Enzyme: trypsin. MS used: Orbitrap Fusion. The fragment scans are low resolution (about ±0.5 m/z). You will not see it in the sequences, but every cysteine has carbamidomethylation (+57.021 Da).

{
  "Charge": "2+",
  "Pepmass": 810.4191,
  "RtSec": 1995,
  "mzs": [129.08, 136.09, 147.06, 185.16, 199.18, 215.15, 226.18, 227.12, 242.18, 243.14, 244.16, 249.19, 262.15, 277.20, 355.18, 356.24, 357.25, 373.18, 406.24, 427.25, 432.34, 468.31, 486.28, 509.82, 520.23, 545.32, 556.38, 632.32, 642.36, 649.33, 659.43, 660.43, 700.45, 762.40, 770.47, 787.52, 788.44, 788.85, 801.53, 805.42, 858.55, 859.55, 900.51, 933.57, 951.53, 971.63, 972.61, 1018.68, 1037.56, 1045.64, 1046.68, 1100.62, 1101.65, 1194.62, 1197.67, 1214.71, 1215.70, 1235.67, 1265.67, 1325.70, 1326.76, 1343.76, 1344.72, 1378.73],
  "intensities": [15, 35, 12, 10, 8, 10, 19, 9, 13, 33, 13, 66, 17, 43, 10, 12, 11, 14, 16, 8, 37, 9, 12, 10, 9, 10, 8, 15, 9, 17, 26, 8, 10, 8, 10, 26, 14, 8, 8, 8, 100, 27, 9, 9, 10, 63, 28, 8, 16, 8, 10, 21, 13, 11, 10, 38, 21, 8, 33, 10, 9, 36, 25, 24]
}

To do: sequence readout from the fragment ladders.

Since the precursor at m/z 810.4191 has charge 2+, its neutral mass is 1618.824 Da.

y ladder, read from the C-terminal end, beginning with water plus a proton (19.018):
y1 147.06: +128.04 = K/Q
y2 262.15: +115.09 = D
y4 432.34: +170.19 = tentatively A + V, or G + L/I, order unknown
y5 545.32: +112.98 = L/I
y6 659.43: +114.11 = N
y7 787.52: +128.09 = K/Q
y8 858.55: +71.03 = A
y9 971.63: +113.08 = L/I
y10 1100.62: +128.99 = E
y11 1214.71: +114.09 = N
y12 1343.76: +129.05 = E
Gap from the last y ion to MH+: 276.07 = tentatively E + F, or E + M(+15.99), or L/I + Y, order unknown

b ions read from the N-terminal end; the starting point is a proton (1.007):
b2 277.20: +276.19 = tentatively E + F, or E + M(+15.99), or L/I + Y, order unknown
b3 406.24: +129.04 = E
b4 520.23: +113.99 = N
b5 649.33: +129.10 = E
b6 762.40: +113.07 = L/I

Putting the steps together: (276.19 Da)ENELA(K/Q)NL(170.19 Da)D(K/Q). This is not a full sequence. Any L could be I.

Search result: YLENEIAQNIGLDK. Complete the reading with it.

276.19: YL, 276.147 by calculation
170.19: GL, 170.106 by calculation
Peptide mass: 1618.820 Da (calculated).

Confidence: near certain
Peak annotations: 129.08 = y1-H2O | 147.06 = y1 | 249.19 = a2 | 262.15 = y2 | 277.20 = b2 | 406.24 = b3 | 432.34 = y4 | 486.28 = y9^2+ | 520.23 = b4 | 545.32 = y5 | 632.32 = b5-NH3 | 642.36 = y6-NH3 | 649.33 = b5 | 659.43 = y6 | 660.43 = y6 M+1 | 762.40 = b6 | 770.47 = y7-NH3 | 787.52 = y7 | 788.44 = y7 M+1 | 801.53 = precursor-H2O^2+ | 805.42 = a7 | 858.55 = y8 | 859.55 = y8 M+1 | 933.57 = a8 | 971.63 = y9 | 972.61 = y9 M+1 | 1100.62 = y10 | 1101.65 = y10 M+1 | 1197.67 = y11-NH3 | 1214.71 = y11 | 1215.70 = y11 M+1 | 1325.70 = y12-H2O | 1326.76 = y12-H2O M+1 | 1343.76 = y12 | 1344.72 = y12 M+1